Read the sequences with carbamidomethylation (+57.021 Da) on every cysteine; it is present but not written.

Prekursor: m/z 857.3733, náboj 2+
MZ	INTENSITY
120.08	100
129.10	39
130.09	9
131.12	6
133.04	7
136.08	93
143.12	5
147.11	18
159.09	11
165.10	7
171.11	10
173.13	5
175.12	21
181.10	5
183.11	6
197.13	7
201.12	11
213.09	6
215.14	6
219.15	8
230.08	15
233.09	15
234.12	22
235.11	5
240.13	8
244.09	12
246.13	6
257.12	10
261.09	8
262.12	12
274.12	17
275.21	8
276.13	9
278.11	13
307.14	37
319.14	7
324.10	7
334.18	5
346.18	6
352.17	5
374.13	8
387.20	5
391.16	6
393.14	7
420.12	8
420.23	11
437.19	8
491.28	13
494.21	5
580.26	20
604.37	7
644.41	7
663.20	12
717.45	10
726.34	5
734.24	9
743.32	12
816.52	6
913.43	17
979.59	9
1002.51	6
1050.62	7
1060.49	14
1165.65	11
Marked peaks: 147.11 y(1); 307.14 y(2); 420.23 y(3); 580.26 y(4); 743.32 y(5); 913.43 y(7); 1060.49 y(8); 278.11 b(2); 393.14 b(3); 129.10 y(1)-H2O; 130.09 y(1)-NH3; 261.09 b(2)-NH3; 143.12 GL-CO internal; 171.11 GL internal; 230.08 ND internal; 234.12 NF-CO internal; 246.13 CI-CO internal; 262.12 NF internal; 274.12 CI internal; 324.10 YC internal; 334.18 GLY internal; 352.17 FFG internal; 494.21 GLYC internal; 120.08 imm F; 133.04 imm C(cam); 136.08 imm Y
Peptide: YNDNFFGLYCICK
How sure: high
Mods: only the fixed ones; Calculated monoisotopic mass: 1712.7327 Da; Bonds covered: 9 of 12; Source protein: Putative E3 ubiquitin-protein ligase UBR7 (UBR7, Q8N806); Taxon: Homo sapiens; Residues whose order the peaks leave open: Y1-N2, N4-F5, G7-L8

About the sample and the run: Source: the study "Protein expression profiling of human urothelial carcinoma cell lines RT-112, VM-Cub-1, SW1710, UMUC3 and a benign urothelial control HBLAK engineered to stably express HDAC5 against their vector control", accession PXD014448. The sample originates from Homo sapiens. Recorded for this sample: strain: UM-UC-3; material: cultured cells; genotype: empty vector control; health: urothelial carcinoma; medium: DMEM GlutaMAX with 10% fetal calf serum. Protease used: trypsin. Peptides were fragmented with HCD and the spectra were recorded on Q Exactive.